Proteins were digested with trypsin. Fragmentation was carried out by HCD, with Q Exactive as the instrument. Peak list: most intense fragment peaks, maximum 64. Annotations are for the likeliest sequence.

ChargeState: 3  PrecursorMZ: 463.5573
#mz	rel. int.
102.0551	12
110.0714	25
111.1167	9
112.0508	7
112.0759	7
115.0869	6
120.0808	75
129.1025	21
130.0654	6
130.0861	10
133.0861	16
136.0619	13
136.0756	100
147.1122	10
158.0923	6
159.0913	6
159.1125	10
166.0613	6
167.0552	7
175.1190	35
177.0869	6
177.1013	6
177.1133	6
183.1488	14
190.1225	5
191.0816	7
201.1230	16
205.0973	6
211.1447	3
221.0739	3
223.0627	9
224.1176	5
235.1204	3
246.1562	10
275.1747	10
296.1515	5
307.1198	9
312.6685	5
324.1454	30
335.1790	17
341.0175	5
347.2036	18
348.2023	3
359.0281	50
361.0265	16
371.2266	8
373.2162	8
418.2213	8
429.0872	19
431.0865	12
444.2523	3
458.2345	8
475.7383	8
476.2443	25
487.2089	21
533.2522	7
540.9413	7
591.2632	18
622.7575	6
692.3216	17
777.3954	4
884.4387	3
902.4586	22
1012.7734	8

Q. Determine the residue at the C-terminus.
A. R (arginine).

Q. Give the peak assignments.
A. 102.0551: Imm-E, 110.0714: Imm-H, 136.0756: Imm-Y, 158.0923: y1-NH3+, 159.0913: Imm-W, 175.1190: y1+, 246.1562: y2+, 347.2036: y3+, 348.2023: int(HPL), 458.2345: y4-H2O+, 476.2443: y4+, 487.2089: b3+, 692.3216: y6+, 902.4586: y8+

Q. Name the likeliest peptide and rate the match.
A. {"YWHPLTDETAR": "secure"}